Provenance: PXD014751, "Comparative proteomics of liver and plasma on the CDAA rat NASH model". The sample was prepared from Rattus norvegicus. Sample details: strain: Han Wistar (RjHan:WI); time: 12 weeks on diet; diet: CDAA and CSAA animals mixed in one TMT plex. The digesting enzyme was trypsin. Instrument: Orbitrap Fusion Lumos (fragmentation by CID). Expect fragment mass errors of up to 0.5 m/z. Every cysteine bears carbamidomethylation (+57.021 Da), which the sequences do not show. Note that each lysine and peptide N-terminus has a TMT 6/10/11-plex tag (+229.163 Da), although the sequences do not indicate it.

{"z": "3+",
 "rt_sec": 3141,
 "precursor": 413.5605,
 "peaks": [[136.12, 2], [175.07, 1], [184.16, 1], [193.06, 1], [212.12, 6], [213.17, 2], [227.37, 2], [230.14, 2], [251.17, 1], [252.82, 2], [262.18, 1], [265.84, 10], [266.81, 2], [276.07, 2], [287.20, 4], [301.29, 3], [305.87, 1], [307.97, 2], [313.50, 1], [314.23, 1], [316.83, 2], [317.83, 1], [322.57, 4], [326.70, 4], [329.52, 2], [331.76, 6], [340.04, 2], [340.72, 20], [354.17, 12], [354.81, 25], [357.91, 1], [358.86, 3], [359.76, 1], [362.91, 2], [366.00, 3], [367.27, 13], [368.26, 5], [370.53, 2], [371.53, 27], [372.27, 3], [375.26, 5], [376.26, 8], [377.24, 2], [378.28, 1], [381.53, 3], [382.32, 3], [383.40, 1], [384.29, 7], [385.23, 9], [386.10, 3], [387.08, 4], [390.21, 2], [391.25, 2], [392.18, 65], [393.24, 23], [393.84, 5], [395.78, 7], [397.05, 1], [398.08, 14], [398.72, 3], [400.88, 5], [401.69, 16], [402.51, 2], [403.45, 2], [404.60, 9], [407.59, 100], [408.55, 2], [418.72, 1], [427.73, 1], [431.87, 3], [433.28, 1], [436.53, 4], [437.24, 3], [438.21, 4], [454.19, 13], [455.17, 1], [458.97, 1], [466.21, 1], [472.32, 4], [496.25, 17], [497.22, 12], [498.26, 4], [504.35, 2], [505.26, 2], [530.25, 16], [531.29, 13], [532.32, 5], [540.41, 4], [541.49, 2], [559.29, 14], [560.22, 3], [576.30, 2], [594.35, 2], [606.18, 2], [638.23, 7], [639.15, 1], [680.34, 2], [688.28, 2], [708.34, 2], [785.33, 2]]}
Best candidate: HSPESSPIR, probability 99%
Calculated monoisotopic mass: 1237.6618 Da
Precursor mass error: -1.7 ppm
Intensity explained: 28%
Bond coverage: 4 of 8
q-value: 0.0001
Residues whose order the peaks leave open: H1-S2, P3-E4, P7-R9
Peak labels: 340.72 b4 2+, 367.27 b1 or y3-H2O, 385.23 y3, 407.59 precursor-H2O 3+, 454.19 b2, 455.17 b2 13C, 472.32 y4, 559.29 y5, 560.22 y5 13C